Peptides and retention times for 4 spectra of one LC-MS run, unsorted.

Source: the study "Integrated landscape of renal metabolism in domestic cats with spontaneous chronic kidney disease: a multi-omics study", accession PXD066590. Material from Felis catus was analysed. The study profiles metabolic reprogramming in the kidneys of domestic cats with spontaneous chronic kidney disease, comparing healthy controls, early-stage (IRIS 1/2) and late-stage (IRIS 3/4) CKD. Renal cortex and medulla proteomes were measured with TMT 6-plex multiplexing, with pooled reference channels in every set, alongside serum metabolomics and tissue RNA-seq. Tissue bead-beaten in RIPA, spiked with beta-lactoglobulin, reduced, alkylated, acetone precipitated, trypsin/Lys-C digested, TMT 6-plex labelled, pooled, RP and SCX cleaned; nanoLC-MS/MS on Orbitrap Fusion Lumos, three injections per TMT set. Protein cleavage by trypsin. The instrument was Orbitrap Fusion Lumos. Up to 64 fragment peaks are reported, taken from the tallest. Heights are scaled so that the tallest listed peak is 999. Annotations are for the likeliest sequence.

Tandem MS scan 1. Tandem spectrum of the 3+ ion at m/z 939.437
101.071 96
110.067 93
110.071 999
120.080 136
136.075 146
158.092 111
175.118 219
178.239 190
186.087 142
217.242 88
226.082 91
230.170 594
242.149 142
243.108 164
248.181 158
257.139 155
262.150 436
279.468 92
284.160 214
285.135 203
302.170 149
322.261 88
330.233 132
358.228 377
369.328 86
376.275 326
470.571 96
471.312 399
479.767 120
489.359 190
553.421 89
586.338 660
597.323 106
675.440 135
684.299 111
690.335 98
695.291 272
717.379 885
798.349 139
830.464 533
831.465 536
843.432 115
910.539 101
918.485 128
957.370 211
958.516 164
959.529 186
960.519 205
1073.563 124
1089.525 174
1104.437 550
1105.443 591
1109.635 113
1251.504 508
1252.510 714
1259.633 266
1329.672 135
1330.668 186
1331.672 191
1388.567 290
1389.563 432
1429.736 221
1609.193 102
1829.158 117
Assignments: 175.118 = y1 +R; 262.150 = y2 +S; 957.370 = y7; 1104.437 = y8 +F; 1251.504 = y9 +F; 1388.567 = y10 +H; 358.228 = b1 +(+229.16)-Q; 471.312 = b2 +L; 586.338 = b3 +N(+0.98); 717.379 = b4 +M; 830.464 = b5 +I; 958.516 = b6 +Q; 1329.672 = b10; 158.092 = y1-NH3; 330.233 = a1; 186.087 = internal NA; 242.149 = internal IQ; 243.108 = internal QN; 257.139 = internal HF-CO; 285.135 = internal HF; 101.071 = Q immonium; 110.071 = H immonium; 120.080 = F immonium; 136.075 = Y immonium; 230.170 = cleaved tag; 831.465 = b5 isotope; 1105.443 = y8 isotope; 1252.510 = y9 isotope; 1330.668 = b10 isotope; 1331.672 = b10 2nd isotope; 1389.563 = y10 isotope
Top hit: (+229.16)-QLN(+0.98)MIQNADAVHFFC(+57.02)NYEESR
How sure: 99%
Retention time: 136.9 min

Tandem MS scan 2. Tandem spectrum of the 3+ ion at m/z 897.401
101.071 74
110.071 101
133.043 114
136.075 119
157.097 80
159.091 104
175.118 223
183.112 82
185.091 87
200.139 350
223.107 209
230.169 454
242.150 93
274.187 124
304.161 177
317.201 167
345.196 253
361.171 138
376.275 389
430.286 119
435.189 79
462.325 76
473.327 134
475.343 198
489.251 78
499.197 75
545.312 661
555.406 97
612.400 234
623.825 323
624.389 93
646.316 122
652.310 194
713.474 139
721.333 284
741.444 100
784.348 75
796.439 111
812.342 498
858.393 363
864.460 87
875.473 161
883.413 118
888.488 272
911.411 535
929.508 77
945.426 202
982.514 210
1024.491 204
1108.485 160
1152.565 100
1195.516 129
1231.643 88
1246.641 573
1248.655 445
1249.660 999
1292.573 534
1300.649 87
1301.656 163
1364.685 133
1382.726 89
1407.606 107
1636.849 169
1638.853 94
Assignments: 175.118 = y1 +R; 274.187 = y2 +V; 646.316 = y5 +ENE; 858.393 = y7 +PD; 945.426 = y8 +S; 1108.485 = y9 +Y; 1195.516 = y10 +S; 1292.573 = y11 +P; 1407.606 = y12 +D; 345.196 = b1 +(+229.16)-N(+0.98); 489.251 = b3 +GS; 652.310 = b4 +Y; 812.342 = b5 +C(+57.02); 911.411 = b6 +V; 1024.491 = b7 +L; 1152.565 = b8 +Q; 317.201 = a1; 784.348 = a5; 883.413 = a6; 435.189 = internal PSYS; 101.071 = Q immonium; 133.043 = C(cam) immonium; 136.075 = Y immonium; 230.169 = cleaved tag
Top hit: (+229.16)-N(+0.98)GSYC(+57.02)VLQMDPSYSPDENEVR
How sure: 99%
Retention time: 126.7 min

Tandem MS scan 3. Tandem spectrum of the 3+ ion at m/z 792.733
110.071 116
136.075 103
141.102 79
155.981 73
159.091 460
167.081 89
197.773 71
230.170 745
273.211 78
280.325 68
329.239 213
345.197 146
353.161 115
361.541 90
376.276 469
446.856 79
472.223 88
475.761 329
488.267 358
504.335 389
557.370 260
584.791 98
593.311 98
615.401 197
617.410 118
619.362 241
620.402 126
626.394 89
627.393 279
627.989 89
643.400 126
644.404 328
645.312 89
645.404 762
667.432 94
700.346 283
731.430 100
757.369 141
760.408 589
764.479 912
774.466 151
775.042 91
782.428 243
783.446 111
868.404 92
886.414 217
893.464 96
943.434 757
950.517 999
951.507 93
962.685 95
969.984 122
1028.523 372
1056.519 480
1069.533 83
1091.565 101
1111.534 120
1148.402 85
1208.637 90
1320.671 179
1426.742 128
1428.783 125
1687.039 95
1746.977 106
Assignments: 376.276 = y1 +K(+229.16); 504.335 = y2 +Q; 619.362 = y3 +D; 782.428 = y4 +Y; 950.517 = y6 +PA; 475.761 = y6++; 1320.671 = y9 +PSW; 488.267 = b3 +(+229.16)-SGN; 700.346 = b5 +PN(+0.98); 757.369 = b6 +G; 886.414 = b7 +E; 943.434 = b8 +G; 1056.519 = b9 +L; 868.404 = b7-H2O; 1028.523 = a9; 136.075 = Y immonium; 159.091 = W immonium; 230.170 = cleaved tag
Top hit: (+229.16)-SGNPN(+0.98)GEGLPSWPAYDQK(+229.16)
How sure: 98%
Retention time: 115.2 min

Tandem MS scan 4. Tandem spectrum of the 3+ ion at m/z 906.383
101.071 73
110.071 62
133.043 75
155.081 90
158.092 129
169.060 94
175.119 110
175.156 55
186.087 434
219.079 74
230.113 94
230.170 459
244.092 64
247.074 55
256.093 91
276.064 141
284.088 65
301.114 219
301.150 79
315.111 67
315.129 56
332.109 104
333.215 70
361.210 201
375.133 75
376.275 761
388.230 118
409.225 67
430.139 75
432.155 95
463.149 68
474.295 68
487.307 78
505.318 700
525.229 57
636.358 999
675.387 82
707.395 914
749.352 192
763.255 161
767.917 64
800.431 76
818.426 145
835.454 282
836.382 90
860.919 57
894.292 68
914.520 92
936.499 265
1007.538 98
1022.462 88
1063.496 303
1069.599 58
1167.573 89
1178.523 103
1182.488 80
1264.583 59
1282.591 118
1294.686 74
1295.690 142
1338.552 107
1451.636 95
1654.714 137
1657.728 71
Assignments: 376.275 = y1 +K(+229.16); 505.318 = y2 +E; 636.358 = y3 +M; 707.395 = y4 +A; 835.454 = y5 +Q; 936.499 = y6 +T; 1007.538 = y7 +A; 1167.573 = y8 +C(+57.02); 1282.591 = y9 +D; 186.087 = b2 +NA; 301.114 = b3 +D; 432.155 = b4 +M; 763.255 = b7 +SED; 894.292 = b8 +M; 487.307 = y2-H2O; 818.426 = y5-NH3; 409.225 = y5-H2O++; 1264.583 = y9-H2O; 169.060 = b2-NH3; 284.088 = b3-NH3; 158.092 = a2; 219.079 = internal MS; 230.113 = internal TQ; 244.092 = internal QD; 247.074 = internal DM; 276.064 = internal DC(+57.02); 301.150 = internal ATQ; 315.129 = internal QDA; 332.109 = internal SED; 375.133 = internal DMQ; 463.149 = internal DMSE; 101.071 = Q immonium; 133.043 = C(cam) immonium; 230.170 = cleaved tag
Top hit: NADMSEDMQQDAVDC(+57.02)ATQAMEK(+229.16)
How sure: 99%
Retention time: 123.7 min